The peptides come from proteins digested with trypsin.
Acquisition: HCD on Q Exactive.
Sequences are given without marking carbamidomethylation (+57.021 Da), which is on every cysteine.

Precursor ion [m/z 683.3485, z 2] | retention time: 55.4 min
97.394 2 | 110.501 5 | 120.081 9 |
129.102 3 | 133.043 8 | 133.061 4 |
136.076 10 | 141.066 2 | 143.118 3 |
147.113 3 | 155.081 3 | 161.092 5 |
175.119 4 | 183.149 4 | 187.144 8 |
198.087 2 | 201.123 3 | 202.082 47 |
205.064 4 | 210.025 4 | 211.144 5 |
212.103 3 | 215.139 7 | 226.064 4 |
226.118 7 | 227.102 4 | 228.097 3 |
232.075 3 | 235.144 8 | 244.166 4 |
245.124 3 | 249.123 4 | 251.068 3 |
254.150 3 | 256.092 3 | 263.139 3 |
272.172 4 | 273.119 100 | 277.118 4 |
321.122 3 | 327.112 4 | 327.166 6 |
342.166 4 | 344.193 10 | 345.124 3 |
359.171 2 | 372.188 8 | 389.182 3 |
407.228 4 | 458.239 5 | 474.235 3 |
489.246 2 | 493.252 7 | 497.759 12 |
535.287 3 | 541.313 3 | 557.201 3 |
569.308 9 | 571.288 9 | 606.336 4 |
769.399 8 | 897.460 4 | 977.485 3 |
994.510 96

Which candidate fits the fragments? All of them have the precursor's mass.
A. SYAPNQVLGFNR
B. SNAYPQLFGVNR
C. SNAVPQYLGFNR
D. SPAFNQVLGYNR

Choose C, SNAVPQYLGFNR.

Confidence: secure, 99%
Peak identities:
273.119	b3
994.510	y8
202.082	b2
497.759	y8^2+
136.076	imm. Y
344.193	a4
120.081	imm. F
372.188	b4
769.399	y6
493.252	y4
226.118	int. PQ
175.119	y1
606.336	y5
897.460	y7
389.182	int. PQY
245.124	a3
977.485	y8-17
256.092	b3-17
489.246	y8-17^2+